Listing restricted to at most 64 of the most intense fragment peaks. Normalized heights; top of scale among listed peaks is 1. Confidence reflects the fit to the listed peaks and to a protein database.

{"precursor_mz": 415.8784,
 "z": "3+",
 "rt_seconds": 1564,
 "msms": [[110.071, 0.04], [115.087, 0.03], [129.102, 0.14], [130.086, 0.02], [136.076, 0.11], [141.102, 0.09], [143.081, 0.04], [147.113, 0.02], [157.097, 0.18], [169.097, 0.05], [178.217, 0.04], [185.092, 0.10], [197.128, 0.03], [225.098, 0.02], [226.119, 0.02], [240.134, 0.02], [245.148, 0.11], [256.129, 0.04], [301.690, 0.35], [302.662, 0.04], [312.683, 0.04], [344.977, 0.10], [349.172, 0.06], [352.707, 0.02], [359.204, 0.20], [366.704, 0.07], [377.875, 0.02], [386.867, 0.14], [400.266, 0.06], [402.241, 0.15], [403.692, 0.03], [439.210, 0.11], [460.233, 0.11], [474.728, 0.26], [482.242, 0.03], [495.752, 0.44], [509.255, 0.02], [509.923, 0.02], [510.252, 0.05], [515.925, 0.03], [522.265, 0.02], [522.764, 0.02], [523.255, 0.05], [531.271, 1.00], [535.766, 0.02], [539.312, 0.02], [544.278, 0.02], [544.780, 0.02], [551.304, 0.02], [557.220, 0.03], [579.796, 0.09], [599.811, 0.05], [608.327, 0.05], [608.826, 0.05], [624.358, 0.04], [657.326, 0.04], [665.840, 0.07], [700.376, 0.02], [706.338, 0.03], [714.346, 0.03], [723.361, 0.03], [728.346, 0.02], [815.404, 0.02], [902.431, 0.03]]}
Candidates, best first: {"SPAASDDGRRTL": "99%"}
Elemental formula: C49H84N18O20; Theoretical neutral mass: 1244.6109 Da; Precursor error: +2.0 ppm; Explained intensity: 58%; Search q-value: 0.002; From protein: Inter-alpha-trypsin inhibitor heavy chain H4 (ITIH4, Q14624); Position in protein: 886-897; Taxon: Homo sapiens; Residues whose order the peaks leave open: S5-D6, G8-L12
Marked peaks:
301.690 → y5++
359.204 → y6++
460.233 → y8++
495.752 → y9++
531.271 → y10++
579.796 → y11++
386.867 → y11+++
185.092 → b2+
256.129 → b3+
700.376 → y6-NH3+
815.404 → y7-NH3+
902.431 → y8-NH3+
522.265 → y10-H2O++
157.097 → a2+
115.087 → int. AA-CO
141.102 → int. PA-CO
143.081 → int. AA
169.097 → int. PA
240.134 → int. PAA
557.220 → int. PAASDD
522.764 → y10-H2O++ 13C

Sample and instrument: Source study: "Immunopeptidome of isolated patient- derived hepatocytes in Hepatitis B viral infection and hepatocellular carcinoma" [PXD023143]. Sample origin: Homo sapiens. Sample details: extract: HLA-I bound peptides (immunoprecipitation). The spectra come from peptides that were not subjected to protease digestion. Fragmentation: HCD; instrument: Orbitrap Fusion Lumos.